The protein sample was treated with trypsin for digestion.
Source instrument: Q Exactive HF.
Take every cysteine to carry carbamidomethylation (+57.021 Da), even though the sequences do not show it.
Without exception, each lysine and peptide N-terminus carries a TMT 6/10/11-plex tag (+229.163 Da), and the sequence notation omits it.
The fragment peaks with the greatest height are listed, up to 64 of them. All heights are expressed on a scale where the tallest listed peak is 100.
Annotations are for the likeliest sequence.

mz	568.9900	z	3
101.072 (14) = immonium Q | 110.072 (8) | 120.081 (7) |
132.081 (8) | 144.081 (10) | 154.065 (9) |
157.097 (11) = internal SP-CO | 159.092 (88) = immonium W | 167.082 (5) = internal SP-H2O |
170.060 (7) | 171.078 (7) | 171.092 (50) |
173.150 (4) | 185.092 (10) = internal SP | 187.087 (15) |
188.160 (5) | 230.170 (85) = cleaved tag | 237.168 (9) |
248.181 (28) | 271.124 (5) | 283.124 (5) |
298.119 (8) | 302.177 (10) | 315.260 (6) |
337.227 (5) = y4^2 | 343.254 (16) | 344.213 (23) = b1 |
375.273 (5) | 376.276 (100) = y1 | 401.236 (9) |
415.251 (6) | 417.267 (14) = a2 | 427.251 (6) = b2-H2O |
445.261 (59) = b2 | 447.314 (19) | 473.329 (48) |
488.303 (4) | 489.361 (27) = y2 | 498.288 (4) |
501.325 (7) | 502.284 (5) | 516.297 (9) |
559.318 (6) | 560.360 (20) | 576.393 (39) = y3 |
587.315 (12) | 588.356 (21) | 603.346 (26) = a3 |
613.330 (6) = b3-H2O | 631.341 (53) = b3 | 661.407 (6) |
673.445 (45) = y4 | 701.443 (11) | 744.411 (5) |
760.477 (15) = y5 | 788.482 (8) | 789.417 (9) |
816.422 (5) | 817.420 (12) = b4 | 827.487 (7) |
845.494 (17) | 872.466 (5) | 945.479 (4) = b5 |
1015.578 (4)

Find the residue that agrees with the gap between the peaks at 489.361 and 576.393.
The two peaks differ by 87.032; this matches serine (S), residue mass 87.032.

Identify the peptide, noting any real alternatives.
{"NTWWQSPSIK": "99%"}

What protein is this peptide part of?
Laminin subunit alpha-2 (Lama2, Q60675), residues 103 to 112.

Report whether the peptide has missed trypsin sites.
No site was missed.

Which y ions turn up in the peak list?
y1, y2, y3, y4 and y5.